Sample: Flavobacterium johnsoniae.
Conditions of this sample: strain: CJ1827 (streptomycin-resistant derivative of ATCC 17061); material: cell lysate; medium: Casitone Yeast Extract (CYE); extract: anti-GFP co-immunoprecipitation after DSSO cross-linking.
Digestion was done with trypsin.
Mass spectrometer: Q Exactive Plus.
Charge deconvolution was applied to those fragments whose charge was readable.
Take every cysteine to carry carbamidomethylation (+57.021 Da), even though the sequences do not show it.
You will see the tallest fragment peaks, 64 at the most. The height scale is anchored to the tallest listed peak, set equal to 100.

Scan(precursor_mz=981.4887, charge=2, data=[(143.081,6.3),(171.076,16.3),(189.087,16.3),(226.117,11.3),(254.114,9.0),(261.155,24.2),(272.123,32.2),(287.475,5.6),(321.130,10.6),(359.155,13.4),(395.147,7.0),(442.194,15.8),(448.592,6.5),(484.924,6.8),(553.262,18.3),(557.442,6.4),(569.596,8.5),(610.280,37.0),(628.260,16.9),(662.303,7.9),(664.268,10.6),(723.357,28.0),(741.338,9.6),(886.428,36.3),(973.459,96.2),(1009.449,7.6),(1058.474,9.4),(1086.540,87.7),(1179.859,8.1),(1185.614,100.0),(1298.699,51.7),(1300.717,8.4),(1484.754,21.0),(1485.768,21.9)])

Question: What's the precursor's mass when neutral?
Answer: (m/z − 1.00728) × 2 = 1960.963 Da.

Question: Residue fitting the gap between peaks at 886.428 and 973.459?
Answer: The step is 87.031; serine (S) has residue mass 87.032 and matches it.

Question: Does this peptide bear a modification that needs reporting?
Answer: None.

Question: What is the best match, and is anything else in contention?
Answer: STTSTGEIVISYLGYENK, very strong, 99%

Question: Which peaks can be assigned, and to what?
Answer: 171.076 (b2-H2O); 189.087 (b2); 261.155 (y2); 272.123 (b3-H2O); 359.155 (b4-H2O); 553.262 (y4); 610.280 (y5); 664.268 (b7); 723.357 (y6); 886.428 (y7); 973.459 (y8); 1086.540 (y9); 1185.614 (y10); 1298.699 (y11); 1484.754 (y13); 1485.768 (y13 isotope)

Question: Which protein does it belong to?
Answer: TonB-dependent Receptor Plug Domain (SAMN05444388_10978, A0A1M5S0F2), residues 63 to 80.

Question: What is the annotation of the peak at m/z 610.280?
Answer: Identity of m/z 610.280: y5 - the last 5 residues (GYENK), charge 1+.